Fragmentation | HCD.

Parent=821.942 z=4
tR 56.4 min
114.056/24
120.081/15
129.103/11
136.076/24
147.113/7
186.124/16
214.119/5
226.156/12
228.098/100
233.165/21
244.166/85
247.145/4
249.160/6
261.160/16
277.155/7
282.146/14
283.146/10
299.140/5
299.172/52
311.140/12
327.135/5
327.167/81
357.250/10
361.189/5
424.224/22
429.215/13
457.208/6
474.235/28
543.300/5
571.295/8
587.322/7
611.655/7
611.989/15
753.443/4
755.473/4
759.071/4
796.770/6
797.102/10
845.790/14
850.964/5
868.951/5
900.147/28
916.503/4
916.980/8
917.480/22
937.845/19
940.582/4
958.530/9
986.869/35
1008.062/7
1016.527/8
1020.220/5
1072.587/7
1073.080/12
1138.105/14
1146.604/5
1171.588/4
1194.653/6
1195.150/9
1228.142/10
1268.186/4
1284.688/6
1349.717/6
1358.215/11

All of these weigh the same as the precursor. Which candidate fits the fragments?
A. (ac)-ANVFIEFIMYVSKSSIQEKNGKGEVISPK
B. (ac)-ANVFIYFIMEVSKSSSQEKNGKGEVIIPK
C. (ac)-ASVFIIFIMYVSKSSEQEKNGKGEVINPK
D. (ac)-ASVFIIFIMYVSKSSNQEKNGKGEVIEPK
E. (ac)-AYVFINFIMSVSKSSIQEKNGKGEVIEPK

Best fit: B

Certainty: 90%
Ion assignments:
147.113: y1
244.166: y2
357.250: y3
755.473: y7
940.582: y9
850.964: y16^2
958.530: y18^2
1008.062: y19^2
1072.587: y20^2
1138.105: y21^2
759.071: y21^3
1194.653: y22^2
796.770: y22^3
1268.186: y23^2
845.790: y23^3
1349.717: y24^2
900.147: y24^3
937.845: y25^3
986.869: y26^3
114.056: b1
228.098: b2
327.167: b3
474.235: b4
587.322: b5
129.103: y1-H2O
226.156: y2-H2O
457.208: b4-NH3
299.172: a3
186.124: int(GK)
214.119: int(NV)
233.165: int(FI-CO)
247.145: int(VF)
249.160: int(IY-CO)
261.160: int(FI)
277.155: int(IY)
283.146: int(YF-CO)
311.140: int(YF)
361.189: int(NVF)
424.224: int(FIY)
571.295: int(FIYF)
120.081: F immonium
136.076: Y immonium
797.102: y22^3 iso1
1073.080: y20^2 iso1
1195.150: y22^2 iso1